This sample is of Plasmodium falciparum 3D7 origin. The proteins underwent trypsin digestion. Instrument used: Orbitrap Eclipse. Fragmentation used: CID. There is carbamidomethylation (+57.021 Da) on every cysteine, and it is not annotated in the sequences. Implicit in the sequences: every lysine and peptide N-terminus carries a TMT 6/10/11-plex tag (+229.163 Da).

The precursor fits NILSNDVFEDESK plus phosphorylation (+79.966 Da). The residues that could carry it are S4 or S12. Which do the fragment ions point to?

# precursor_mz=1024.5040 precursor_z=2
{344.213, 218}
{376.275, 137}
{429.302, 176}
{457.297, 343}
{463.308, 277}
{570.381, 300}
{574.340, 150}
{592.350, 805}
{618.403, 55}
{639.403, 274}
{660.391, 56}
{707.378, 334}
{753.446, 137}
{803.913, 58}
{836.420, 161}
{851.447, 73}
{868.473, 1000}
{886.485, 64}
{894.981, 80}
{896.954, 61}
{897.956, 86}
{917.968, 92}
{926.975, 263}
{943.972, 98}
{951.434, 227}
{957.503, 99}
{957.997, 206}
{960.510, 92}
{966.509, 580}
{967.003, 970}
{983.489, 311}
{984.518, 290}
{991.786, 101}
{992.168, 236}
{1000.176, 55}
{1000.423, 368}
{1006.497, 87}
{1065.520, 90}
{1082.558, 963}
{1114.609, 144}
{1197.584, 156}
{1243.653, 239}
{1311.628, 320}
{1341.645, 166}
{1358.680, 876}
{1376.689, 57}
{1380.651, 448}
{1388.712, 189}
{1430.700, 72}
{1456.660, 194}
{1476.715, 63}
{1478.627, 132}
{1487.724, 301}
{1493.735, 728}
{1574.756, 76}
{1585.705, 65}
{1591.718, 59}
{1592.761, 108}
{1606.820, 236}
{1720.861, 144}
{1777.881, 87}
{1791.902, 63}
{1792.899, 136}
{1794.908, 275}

The modified site is S4, giving NILS[Phospho]NDVFEDESK. y3 at 592.350, y4 at 707.378 and y7 at 1082.558: consistent with S4, not with S12.

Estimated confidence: very high
Peak annotations: b1 344.213 | y1 376.275 | a2 429.302 | b2 457.297 | y2 463.308 | b3 570.381 | y3-H2O 574.340 | y3 592.350 | b4-H3PO4 639.403 | y4 707.378 | b5-H3PO4 753.446 | y12-H3PO4++ 803.913 | y5 836.420 | b6-H3PO4 868.473 | y6 983.489 | b7 1065.520 | y7 1082.558 | b8-H3PO4 1114.609 | y8 1197.584 | b9-H3PO4 1243.653 | y9 1311.628 | b10-H3PO4 1358.680 | y10-H3PO4 1380.651 | b10 1456.660 | y10 1478.627 | b11-H3PO4 1487.724 | y11-H3PO4 1493.735 | b12-H3PO4 1574.756 | b11 1585.705 | y11 1591.718 | y12-H3PO4 1606.820